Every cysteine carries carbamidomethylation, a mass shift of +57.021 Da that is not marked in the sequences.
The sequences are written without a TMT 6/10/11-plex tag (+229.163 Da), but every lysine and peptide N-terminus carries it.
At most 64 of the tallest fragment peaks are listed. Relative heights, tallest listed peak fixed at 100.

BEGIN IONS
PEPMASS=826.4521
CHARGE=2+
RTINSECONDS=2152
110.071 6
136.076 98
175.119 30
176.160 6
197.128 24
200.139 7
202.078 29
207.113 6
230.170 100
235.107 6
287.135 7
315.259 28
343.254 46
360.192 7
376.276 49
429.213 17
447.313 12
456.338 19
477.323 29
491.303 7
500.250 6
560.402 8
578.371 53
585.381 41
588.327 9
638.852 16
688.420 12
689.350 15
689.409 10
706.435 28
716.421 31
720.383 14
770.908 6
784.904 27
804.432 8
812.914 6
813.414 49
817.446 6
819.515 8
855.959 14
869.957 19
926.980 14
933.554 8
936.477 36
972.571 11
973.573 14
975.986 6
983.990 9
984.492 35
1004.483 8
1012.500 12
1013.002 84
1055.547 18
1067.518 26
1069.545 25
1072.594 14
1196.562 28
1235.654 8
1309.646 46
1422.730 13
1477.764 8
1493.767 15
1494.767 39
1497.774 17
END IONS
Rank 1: IIEMPTTGYIER, probability 99%
Mods: only the fixed ones; Theoretical neutral mass: 1650.8854 Da; Precursor mass error: +2.6 ppm; Intensity explained: 40%; Neutral mass: 1650.890 Da
Annotated peaks: {"175.119": "y1 +R", "936.477": "y8", "1067.518": "y9 +M", "1196.562": "y10 +E", "1309.646": "y11 +I", "343.254": "b1 +I", "456.338": "b2 +I", "585.381": "b3 +E", "716.421": "b4 +M", "1072.594": "b8", "1235.654": "b9 +Y", "287.135": "y2-NH3", "315.259": "a1", "817.446": "p-H2O^2+", "136.076": "immonium Y", "230.170": "intact tag"}

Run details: Species sampled: Chryseobacterium sp. P567. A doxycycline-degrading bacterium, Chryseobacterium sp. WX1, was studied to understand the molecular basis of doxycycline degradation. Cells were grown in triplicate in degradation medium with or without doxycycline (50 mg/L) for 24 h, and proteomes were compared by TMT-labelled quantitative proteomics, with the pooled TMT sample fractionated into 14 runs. Recorded for this sample: strain: WX1; material: cells; time: 24 h; medium: doxycycline degradation medium. Protein digestion was performed with trypsin. Tandem mass spectra were obtained on Orbitrap Exploris 480 by means of HCD fragmentation.